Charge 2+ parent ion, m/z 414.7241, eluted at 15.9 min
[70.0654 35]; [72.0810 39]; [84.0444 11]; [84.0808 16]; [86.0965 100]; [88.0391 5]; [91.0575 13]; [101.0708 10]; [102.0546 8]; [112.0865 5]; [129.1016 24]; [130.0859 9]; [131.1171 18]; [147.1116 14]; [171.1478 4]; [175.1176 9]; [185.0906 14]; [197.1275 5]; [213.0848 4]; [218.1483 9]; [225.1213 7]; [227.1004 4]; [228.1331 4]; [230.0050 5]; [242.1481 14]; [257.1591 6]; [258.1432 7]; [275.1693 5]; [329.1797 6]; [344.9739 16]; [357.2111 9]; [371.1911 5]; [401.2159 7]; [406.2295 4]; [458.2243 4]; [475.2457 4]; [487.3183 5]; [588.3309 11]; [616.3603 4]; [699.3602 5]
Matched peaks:
* 147.1116 = y1
* 275.1693 = y2
* 487.3183 = y4
* 616.3603 = y5
* 357.2111 = y6++
* 213.0848 = b2
* 129.1016 = y1-H2O
* 130.0859 = y1-NH3
* 257.1591 = y2-H2O
* 258.1432 = y2-NH3
* 88.0391 = a1
* 185.0906 = a2
* 227.1004 = PE internal
* 228.1331 = VQ internal
* 70.0654 = imm(P)
* 72.0810 = imm(V)
* 84.0444 = imm(E-H2O)
* 84.0808 = imm(K-NH3)
* 86.0965 = imm(L/I)
* 101.0708 = imm(Q)
* 102.0546 = imm(E)
Putative IDs:
1. DPELVQK (near certain)
Precursor mass error: -6.3 ppm; Matched intensity: 69%; Backbone bonds with an ion: 5 of 6; Protein: Uncharacterized protein (NITMOv2_0810, A0A0K2G8H9); Location: 39-45; Neutral mass: 827.434 Da; Residues the ladder does not order: L4-V5

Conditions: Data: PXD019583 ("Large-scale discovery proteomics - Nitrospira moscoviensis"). Organism: Nitrospira moscoviensis. Sample details: run type: fraction series; strain: M-1; genome: NZ_CP011801.1; material: cells; medium: NOB mineral salts medium with nitrite; setting: membrane bioreactor, steady state; extract: soluble protein fraction, high pH reversed-phase fractionated; fraction: high pH fraction 1. Proteins were cut into peptides with trypsin. Instrument = Q Exactive.